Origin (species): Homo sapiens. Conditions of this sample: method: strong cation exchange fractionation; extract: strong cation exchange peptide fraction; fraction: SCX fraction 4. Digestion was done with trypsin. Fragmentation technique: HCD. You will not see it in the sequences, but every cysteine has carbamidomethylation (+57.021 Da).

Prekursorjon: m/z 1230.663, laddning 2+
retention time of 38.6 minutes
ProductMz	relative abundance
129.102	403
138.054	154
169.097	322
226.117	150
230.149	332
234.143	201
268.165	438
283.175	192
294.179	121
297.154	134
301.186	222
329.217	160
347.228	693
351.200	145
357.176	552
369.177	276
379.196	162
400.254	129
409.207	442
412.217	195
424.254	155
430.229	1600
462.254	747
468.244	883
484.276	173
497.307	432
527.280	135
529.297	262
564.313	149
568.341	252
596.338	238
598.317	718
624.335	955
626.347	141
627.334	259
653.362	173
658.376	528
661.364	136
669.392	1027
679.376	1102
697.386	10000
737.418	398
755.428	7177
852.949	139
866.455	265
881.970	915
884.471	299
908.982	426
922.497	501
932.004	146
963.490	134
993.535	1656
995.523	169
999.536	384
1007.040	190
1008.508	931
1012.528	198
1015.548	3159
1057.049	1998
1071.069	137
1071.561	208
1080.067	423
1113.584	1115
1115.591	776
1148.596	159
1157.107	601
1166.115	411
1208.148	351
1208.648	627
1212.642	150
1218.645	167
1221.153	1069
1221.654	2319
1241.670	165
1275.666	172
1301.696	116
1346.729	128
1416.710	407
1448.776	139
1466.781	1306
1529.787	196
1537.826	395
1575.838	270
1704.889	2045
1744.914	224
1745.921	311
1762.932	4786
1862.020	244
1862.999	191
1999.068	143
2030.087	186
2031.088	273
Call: TKAEPAVPQAPQKTQEPPVDLSK selected as M+1, 90%
Molecular formula: C108H179N29O36
Calculated monoisotopic mass: 2458.3068 Da
Intensity explained: 85%
Bonds covered: 18 of 22
Protein: Myosin light chain 6B (MYL6B, P14649)
Species: Homo sapiens
Precursor neutral mass: 2459.311 Da (M+1 peak)
Peak labels:
- y2, 234.143
- y3, 347.228
- y4, 462.254
- y6, 658.376
- y7, 755.428
- y8, 884.471
- y9, 1012.528
- y10, 1113.584
- y11, 1241.670
- y13, 1466.781
- y14, 1537.826
- y16, 1762.932
- y16++, 881.970
- y19, 2030.087
- y19++, 1015.548
- y20++, 1080.067
- y21++, 1115.591
- b2, 230.149
- b3, 301.186
- b4, 430.229
- b5, 527.280
- b6, 598.317
- b7, 697.386
- b9, 922.497
- b10, 993.535
- b12, 1218.645
- b13, 1346.729
- b15, 1575.838
- b16, 1704.889
- b16++, 852.949
- b19++, 999.536
- b20++, 1057.049
- b22++, 1157.107
- y1-H2O, 129.102
- y3-H2O, 329.217
- y7-H2O, 737.418
- y8-H2O, 866.455
- y13-H2O, 1448.776
- y16-H2O, 1744.914
- y19-NH3++, 1007.040
- y20-H2O++, 1071.069
- y20-NH3++, 1071.561
- b3-H2O, 283.175
- b4-H2O, 412.217
- b7-H2O, 679.376
- b22-NH3++, 1148.596
- a7, 669.392
- precursor-H2O++, 1221.153
- precursor-NH3++, 1221.654
- int(PA), 169.097
- int(PQ), 226.117
- int(PAV), 268.165
- int(PPV), 294.179
- int(PQA), 297.154
- int(AEPA), 369.177
- int(PPVD), 409.207
- int(PAVPQA), 564.313
- y16-H2O isotope, 1745.921
- y19 isotope, 2031.088